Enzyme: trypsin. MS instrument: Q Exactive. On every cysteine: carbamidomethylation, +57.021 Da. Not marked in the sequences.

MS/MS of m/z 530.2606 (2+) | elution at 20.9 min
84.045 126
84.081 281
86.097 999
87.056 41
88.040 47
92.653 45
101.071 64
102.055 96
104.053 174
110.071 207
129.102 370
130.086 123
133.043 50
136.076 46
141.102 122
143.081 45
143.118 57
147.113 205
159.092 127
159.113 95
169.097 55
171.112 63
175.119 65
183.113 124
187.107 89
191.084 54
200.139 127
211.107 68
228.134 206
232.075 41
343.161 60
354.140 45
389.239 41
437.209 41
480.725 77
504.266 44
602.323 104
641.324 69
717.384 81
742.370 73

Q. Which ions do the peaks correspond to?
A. 147.113 y1 +K; 389.239 y3 +LE; 504.266 y4 +D; 641.324 y5 +H; 742.370 y6 +T; 437.209 y7^2 +M; 480.725 y8^2 +S; 187.107 b2 +VS; 129.102 y1-H2O; 130.086 y1-NH3; 169.097 b2-H2O; 159.113 a2; 354.140 int(THD); 84.045 immonium E-H2O; 84.081 immonium K-NH3; 86.097 immonium L/I; 88.040 immonium D; 102.055 immonium E; 104.053 immonium M; 110.071 immonium H

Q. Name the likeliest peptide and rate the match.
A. VSMTHDLEK
Match probability: 99%